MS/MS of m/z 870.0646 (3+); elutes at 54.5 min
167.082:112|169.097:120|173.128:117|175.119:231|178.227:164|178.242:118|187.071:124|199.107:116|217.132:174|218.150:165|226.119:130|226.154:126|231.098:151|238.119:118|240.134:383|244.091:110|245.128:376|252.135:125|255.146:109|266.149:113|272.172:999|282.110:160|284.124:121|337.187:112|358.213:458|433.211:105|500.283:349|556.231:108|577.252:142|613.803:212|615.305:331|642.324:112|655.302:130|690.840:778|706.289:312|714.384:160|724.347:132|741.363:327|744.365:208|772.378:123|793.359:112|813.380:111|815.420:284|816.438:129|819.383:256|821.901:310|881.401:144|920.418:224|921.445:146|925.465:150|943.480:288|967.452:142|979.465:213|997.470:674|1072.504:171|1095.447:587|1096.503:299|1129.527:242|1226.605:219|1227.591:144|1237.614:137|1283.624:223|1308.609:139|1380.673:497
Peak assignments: 175.119 is y1; 272.172 is y2; 500.283 is y4; 615.305 is y5; 714.384 is y6; 815.420 is y7; 943.480 is y8; 1129.527 is y10; 1226.605 is y11; 613.803 is y11++; 1283.624 is y12; 642.324 is y12++; 1380.673 is y13; 690.840 is y13++; 741.363 is y14++; 255.146 is y2-NH3; 925.465 is y8-H2O; 244.091 is b3-H3PO4; 1227.591 is b13-H3PO4; 187.071 is internal GE; 199.107 is internal TP; 252.135 is internal PGP; 284.124 is internal PGE
Best match: SSS(+79.97)IDGSNVTVTPGPGEQTVDVEPR [outside chance, 25%]; or SS(+79.97)SIDGSNVTVTPGPGEQTVDVEPR [outside chance, 25%]; or S(+79.97)SSIDGSNVTVTPGPGEQTVDVEPR [outside chance, 20%]; or SSSIDGS(+79.97)NVTVTPGPGEQTVDVEPR [outside chance, 15%]
Same sequence; the site is what is uncertain.
Organism: Mus musculus | Measured neutral mass: 2607.172 Da

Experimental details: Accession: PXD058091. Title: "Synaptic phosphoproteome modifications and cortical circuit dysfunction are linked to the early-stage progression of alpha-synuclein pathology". The sample was sourced from Mus musculus. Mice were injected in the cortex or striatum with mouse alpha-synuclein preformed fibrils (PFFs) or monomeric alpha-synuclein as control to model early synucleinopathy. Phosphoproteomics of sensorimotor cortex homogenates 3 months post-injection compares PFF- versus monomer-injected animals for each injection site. The sample: strain: C57; material: sensorimotor cortex homogenate; treatment: alpha-synuclein preformed fibrils; time: 3 months post-injection; extract: phosphopeptide enrichment (PolyMAC). Digest: trypsin. Measured on Orbitrap Fusion Lumos (HCD).